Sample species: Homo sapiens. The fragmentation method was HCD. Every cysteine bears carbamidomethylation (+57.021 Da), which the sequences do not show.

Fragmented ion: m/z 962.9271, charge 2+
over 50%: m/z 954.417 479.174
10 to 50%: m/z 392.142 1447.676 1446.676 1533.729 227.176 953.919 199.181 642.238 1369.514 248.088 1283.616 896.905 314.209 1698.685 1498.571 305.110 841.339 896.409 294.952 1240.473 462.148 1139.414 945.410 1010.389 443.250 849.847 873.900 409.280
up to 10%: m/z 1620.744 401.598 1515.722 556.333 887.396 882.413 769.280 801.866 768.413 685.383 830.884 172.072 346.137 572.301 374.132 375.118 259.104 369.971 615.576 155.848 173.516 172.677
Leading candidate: ILSLEETESHGSYSSGND
Conf.: 0.99
Lower-ranked matches: none
PTMs: none; Theoretical neutral mass: 1923.8334 Da; Error: +3.2 ppm; Explained intensity: 89%; Bond coverage: 13 of 17; Protein: BTB/POZ domain-containing protein KCTD3 (KCTD3, Q9Y597); Neutral mass: 1923.840 Da; Residues whose order the peaks leave open: S9-S12
Labelled peaks: 172.072 is int GN, 199.181 is a2, 227.176 is b2, 248.088 is y2, 259.104 is int SGN, 305.110 is y3, 314.209 is b3, 346.137 is int SSGN, 374.132 is y4-H2O, 375.118 is y4-NH3, 392.142 is y4, 409.280 is b4-H2O, 443.250 is int LSLE, 462.148 is y5-NH3, 479.174 is y5, 556.333 is b5, 642.238 is y6, 685.383 is b6, 768.413 is b7-H2O, 801.866 is b15-H2O 2+, 841.339 is y16-NH3 2+, 849.847 is y16 2+, 887.396 is b17-H2O 2+, 896.409 is b17 2+, 896.905 is b17 2+ M+1, 953.919 is parent-H2O 2+, 954.417 is parent-NH3 2+, 1010.389 is y10, 1139.414 is y11, 1240.473 is y12, 1283.616 is b12, 1369.514 is y13, 1446.676 is b13, 1447.676 is b13 M+1, 1498.571 is y14, 1533.729 is b14, 1620.744 is b15, 1698.685 is y16